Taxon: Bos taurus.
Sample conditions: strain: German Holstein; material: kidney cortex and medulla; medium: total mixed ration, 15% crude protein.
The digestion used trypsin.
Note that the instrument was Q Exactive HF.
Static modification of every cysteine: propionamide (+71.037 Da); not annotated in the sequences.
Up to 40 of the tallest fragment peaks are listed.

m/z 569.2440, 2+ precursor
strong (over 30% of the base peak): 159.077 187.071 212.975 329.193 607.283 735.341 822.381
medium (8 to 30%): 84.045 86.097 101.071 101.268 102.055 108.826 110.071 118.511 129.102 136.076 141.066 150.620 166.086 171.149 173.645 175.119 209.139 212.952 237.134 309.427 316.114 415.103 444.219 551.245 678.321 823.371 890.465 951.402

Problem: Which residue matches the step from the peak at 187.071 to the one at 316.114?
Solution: The gap comes to 129.043. The residue that fits is glutamate (E), residue mass 129.043.

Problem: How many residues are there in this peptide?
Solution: Residues: 11.

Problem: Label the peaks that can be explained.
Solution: 175.119 [y1+ +R] | 329.193 [y3+ +GP] | 444.219 [y4+ +D] | 607.283 [y5+ +Y] | 678.321 [y6+ +A] | 735.341 [y7+ +G] | 822.381 [y8+ +S] | 187.071 [b2+ +GE] | 316.114 [b3+ +E] | 159.077 [a2+] | 84.045 [immonium E-H2O] | 102.055 [immonium E] | 136.076 [immonium Y]

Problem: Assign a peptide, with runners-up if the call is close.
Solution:
1. GEESGAYDGPR (secure)

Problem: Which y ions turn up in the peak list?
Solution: y1, y3, y4, y5, y6, y7 and y8.

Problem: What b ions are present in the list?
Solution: b2 and b3.

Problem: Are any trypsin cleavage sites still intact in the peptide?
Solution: None present.